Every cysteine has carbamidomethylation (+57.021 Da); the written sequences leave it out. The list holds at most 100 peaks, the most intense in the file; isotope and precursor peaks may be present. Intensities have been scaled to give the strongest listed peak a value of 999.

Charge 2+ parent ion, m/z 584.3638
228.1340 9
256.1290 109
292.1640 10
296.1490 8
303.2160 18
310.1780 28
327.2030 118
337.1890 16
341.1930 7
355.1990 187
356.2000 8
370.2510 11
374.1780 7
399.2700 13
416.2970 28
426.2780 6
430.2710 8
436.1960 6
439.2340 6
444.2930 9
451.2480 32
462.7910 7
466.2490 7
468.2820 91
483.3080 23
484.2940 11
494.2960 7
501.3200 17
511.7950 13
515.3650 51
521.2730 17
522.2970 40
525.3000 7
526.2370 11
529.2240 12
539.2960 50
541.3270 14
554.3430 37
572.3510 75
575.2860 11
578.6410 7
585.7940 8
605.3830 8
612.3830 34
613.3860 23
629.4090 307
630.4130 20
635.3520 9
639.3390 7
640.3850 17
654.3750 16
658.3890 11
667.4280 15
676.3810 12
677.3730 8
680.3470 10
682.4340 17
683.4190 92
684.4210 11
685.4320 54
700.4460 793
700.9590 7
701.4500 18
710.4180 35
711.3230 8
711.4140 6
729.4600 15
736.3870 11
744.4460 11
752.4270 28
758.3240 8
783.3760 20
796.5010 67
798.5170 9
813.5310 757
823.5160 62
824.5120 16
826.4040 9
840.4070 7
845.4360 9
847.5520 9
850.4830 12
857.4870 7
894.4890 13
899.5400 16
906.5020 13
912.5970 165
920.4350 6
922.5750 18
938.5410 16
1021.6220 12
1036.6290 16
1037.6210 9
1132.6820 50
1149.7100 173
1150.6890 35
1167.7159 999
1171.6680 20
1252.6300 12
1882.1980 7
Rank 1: [Formyl]-LNVLANVIRK [85%]
Modifications: formylation on the N-terminus
Theoretical neutral mass: 1166.7135 Da
Intensity explained: 75%
Backbone bonds with an ion: 8 of 9
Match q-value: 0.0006
Order taken from the database: L1-N2
Peak labels:
p+: 1167.7159
y6+: 700.4460
y7+: 813.5310
y5+: 629.4090
b3+: 355.1990
y8+: 912.5970
a3+: 327.2030
b2+: 256.1290
y6-NH3+: 683.4190
b4+: 468.2820
y7-NH3+: 796.5010
y4+: 515.3650
b5-NH3+: 522.2970
y5-NH3+: 612.3830
b7+: 752.4270
y3+: 416.2970
y5-NH3+ isotope: 613.3860
y5+ isotope: 630.4130
y6+ isotope: 701.4500
y2+: 303.2160
b3-H2O+: 337.1890
y3-NH3+: 399.2700
b9+: 1021.6220
y6-NH3+ isotope: 684.4210
b6-H2O+: 635.3520
a2+: 228.1340
b3+ isotope: 356.2000

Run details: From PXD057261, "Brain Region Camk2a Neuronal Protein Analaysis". organism=Mus musculus. Sample details: extract: BONCAT-labelled protein enrichment (DBCO beads). Digested with trypsin. Acquisition was done on timsTOF Pro.